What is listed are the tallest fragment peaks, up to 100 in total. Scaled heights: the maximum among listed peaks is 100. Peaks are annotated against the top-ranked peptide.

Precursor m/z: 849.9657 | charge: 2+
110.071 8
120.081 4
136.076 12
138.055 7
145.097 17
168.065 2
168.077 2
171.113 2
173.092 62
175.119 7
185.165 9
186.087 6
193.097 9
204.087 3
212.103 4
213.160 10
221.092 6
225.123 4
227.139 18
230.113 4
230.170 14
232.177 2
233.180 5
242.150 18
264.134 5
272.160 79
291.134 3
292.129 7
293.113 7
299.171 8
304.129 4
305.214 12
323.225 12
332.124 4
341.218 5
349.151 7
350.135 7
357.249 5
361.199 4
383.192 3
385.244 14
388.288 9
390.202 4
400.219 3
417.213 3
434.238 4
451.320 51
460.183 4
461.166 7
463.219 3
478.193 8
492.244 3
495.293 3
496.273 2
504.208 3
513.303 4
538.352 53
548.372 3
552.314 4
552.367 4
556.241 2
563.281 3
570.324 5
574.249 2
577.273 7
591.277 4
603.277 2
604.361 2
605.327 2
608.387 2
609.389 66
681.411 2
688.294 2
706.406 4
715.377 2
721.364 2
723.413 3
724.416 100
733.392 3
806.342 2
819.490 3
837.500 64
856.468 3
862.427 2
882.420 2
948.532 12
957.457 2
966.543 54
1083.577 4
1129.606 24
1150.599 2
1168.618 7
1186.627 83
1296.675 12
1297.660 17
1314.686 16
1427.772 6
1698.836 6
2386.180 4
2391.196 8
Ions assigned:
- y1 +K[TMTpro], 451.32
- y2 +S, 538.35
- y3 +A, 609.39
- y4 +D, 724.42
- y5 +I, 837.50
- y6 +E, 966.54
- y7 +Y, 1129.61
- y8 +G, 1186.63
- y9 +Q, 1314.69
- y10 +L, 1427.77
- b2 +TA, 173.09
- b3 +V, 272.16
- b4 +L, 385.24
- b5 +Q, 513.30
- b6 +G, 570.32
- b7 +Y, 733.39
- b8 +E, 862.43
- y4-H2O, 706.41
- y5-H2O, 819.49
- y6-H2O, 948.53
- y8-H2O, 1168.62
- y9-H2O, 1296.68
- y9-NH3, 1297.66
- b5-H2O, 495.29
- b5-NH3, 496.27
- b6-H2O, 552.31
- b7-H2O, 715.38
- a2, 145.10
- a4, 357.25
- internal-AV, 171.11
- internal-VL-CO, 185.17
- internal-QG, 186.09
- internal-GY-CO, 193.10
- internal-VL, 213.16
- internal-GY, 221.09
- internal-LQ, 242.15
- internal-YE, 293.11
- internal-LQG, 299.17
- internal-GYE-H2O, 332.12
- internal-VLQ, 341.22
- internal-QGY, 349.15
- internal-GYE, 350.14
- internal-GYEI, 463.22
- internal-QGYE, 478.19
- Y immonium, 136.08
- tag ion, 305.21
Sequence: TAVLQGYEIDASK[TMTpro] (prob. 99%)
Chemical formula: C69[13C]7H124N16[15N]2O25; Theoretical neutral mass: 1697.9161 Da; Mass error: +0.5 ppm; Order not fixed by the main ion series: T1-A2

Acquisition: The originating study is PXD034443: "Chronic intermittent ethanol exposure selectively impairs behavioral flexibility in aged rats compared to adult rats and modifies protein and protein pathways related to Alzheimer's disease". Source species: Rattus norvegicus. Sample details: material: hippocampus; time: young adult (8 weeks old at start); tmt mix: ethanol gavage and water gavage rats; fraction: 15. Digestion protease: trypsin. Analysis was carried out on Q Exactive HF.